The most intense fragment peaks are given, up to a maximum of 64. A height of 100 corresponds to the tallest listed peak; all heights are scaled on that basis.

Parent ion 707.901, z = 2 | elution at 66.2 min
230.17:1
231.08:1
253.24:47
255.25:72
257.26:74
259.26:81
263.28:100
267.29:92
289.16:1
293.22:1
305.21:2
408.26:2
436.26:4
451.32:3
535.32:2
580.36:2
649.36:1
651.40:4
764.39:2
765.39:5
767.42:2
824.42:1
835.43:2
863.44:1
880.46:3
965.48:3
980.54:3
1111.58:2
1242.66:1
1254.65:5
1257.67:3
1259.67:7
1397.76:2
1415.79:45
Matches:
#1 [+304.2071]-MVNDAEK[+304.2071] [90%]
Chemical formula: C48[13C]14H105N11[15N]4O19S | Calculated monoisotopic mass: 1413.7783 Da | Order not fixed by the main ion series: none
Fragment annotation:
whole tag 305.21
a1 408.26
b1 436.26
y1 451.32
b2 535.32
y2 580.36
b3 649.36
y3 651.40
b4 764.39
b5 835.43
y5-NH3 863.44
y5 880.46

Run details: Sampled organism(s): Cricetulus griseus. Sample details: run type: fraction series; strain: CHO-K1 GS; material: cells; extract: tryptic peptides, high pH reversed-phase fraction; fraction: fraction 2. Proteins were cut into peptides with trypsin. The experiment used timsTOF Pro as its mass spectrometer.